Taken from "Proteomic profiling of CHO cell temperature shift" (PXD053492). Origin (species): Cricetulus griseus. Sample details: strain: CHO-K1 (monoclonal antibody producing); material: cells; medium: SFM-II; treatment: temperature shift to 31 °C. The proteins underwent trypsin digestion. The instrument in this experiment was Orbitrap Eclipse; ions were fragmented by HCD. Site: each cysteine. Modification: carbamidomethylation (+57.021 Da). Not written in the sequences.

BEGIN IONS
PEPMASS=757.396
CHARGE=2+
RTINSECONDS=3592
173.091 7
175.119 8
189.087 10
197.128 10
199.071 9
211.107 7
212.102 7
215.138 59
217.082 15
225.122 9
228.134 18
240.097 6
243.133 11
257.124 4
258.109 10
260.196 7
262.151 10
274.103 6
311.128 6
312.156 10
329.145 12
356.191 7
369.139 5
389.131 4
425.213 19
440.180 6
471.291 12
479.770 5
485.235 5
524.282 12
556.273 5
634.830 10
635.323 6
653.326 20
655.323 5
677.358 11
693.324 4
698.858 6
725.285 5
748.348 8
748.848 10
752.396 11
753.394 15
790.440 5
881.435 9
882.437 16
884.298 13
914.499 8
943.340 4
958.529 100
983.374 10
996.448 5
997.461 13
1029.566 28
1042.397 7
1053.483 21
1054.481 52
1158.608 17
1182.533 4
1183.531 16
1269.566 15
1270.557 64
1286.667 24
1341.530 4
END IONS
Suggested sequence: VQQEAPALTNLSSR
Confidence in the match: very high
Modifications: none
Intensity explained: 34%
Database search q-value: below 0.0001
Neutral mass: 1512.777 Da
Marked peaks: 175.119 is y1, 211.107 is b2-NH3, 228.134 is b2, 262.151 is y2, 329.145 is QEA internal, 356.191 is b3, 479.770 is y9(2+), 485.235 is b4, 556.273 is b5, 634.830 is y12-H2O(2+), 653.326 is b6, 677.358 is y6, 698.858 is y13-H2O(2+), 790.440 is y7, 958.529 is y9, 1029.566 is y10, 1158.608 is y11, 1286.667 is y12
Looks chimeric with: EISEGDEVEVYSR [z=2] - 243.133 is b2, 425.213 is y3, 524.282 is y4, 752.396 is y6, 881.435 is y7, 1053.483 is y9, 1182.533 is y10, 1269.566 is y11